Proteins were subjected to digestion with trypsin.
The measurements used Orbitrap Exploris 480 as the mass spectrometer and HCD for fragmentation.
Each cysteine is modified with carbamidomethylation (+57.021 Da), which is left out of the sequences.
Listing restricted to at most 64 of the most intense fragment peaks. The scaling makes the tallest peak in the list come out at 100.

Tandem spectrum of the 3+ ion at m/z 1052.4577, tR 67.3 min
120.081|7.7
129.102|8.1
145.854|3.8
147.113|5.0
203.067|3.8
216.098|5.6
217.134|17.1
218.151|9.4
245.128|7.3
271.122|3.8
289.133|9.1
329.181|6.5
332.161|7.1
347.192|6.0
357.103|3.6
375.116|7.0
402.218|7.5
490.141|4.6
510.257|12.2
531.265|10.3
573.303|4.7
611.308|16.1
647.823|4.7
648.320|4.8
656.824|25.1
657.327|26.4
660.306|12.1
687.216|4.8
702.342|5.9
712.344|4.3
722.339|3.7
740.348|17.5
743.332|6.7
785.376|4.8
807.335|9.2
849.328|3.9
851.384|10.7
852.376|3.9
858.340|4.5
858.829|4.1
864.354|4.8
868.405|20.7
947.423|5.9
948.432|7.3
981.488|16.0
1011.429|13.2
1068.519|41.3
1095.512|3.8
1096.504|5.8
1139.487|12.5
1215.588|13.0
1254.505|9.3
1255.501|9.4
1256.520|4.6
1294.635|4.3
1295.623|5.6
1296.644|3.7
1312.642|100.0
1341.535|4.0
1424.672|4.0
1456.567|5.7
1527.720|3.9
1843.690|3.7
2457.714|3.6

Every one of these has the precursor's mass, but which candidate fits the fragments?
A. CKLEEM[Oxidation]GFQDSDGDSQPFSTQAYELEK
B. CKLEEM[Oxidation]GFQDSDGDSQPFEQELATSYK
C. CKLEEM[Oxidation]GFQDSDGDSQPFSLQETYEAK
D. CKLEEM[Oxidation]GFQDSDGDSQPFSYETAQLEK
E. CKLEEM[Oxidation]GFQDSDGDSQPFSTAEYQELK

Option C: CKLEEM[Oxidation]GFQDSDGDSQPFSLQETYEAK. Count the b and y ions that match: 20 for A, 19 for B, 26 for C, 20 for D and 20 for E.

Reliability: near certain, 99%
Marked peaks: y1 (147.113) | y2 (218.151) | y3 (347.192) | y4 (510.257) | y5 (611.308) | y6 (740.348) | y7 (868.405) | y8 (981.488) | y9 (1068.519) | y10 (1215.588) | y11 (1312.642) | y11 2+ (656.824) | y13 (1527.720) | b2 (289.133) | b3 (402.218) | b4 (531.265) | b5 (660.306) | b6 (807.335) | b7 (864.354) | b8 (1011.429) | b9 (1139.487) | b10 (1254.505) | b11 (1341.535) | b12 (1456.567) | b15 2+ (858.340) | b16 (1843.690) | y1-H2O (129.102) | y3-H2O (329.181) | y6-H2O (722.339) | y7-NH3 (851.384) | y11-H2O (1294.635) | y11-NH3 (1295.623) | y11-H2O 2+ (647.823) | y11-NH3 2+ (648.320) | y12-NH3 2+ (712.344) | b2-H2O (271.122) | b15-H2O 2+ (849.328) | int DS (203.067) | int SQ (216.098) | int PF-CO (217.134) | int PF (245.128) | int PFS (332.161) | int DSDG (375.116) | int PFSLQ (573.303) | int PFSLQE (702.342) | F immonium (120.081) | y11 2+ isotope (657.327) | b10 isotope (1255.501)